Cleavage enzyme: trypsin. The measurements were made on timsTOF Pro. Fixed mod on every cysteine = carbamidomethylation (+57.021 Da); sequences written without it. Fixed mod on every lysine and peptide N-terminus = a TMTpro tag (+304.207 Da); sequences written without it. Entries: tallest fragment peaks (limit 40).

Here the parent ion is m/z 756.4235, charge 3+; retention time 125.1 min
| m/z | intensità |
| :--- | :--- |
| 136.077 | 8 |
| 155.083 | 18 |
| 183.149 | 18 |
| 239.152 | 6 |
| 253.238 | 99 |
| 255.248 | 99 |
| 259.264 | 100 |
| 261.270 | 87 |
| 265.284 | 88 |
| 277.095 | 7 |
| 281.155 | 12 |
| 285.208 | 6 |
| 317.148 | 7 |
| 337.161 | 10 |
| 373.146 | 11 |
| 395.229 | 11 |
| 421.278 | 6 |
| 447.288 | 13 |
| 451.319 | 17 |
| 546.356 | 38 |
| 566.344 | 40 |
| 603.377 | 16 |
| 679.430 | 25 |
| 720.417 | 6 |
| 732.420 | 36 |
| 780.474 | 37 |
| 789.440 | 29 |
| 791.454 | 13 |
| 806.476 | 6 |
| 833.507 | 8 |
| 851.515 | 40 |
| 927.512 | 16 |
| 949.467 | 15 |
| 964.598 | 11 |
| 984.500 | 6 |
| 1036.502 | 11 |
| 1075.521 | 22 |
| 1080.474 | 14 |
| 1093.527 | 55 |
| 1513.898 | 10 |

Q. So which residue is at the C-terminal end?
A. Lysine (K)

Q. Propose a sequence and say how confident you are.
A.
#1 AAVGEGCSGPLLATLDK (confidence 99%)

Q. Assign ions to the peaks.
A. b2 at 447.288; y1 at 451.319; b3 at 546.356; y2 at 566.344; b4 at 603.377; y3 at 679.430; b5 at 732.420; y4 at 780.474; b6 at 789.440; y5-H2O at 833.507; y5 at 851.515; b7 at 949.467; y6 at 964.598; b8 at 1036.502; b9-H2O at 1075.521; b9 at 1093.527

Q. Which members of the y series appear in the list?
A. y1, y2, y3, y4, y5 and y6.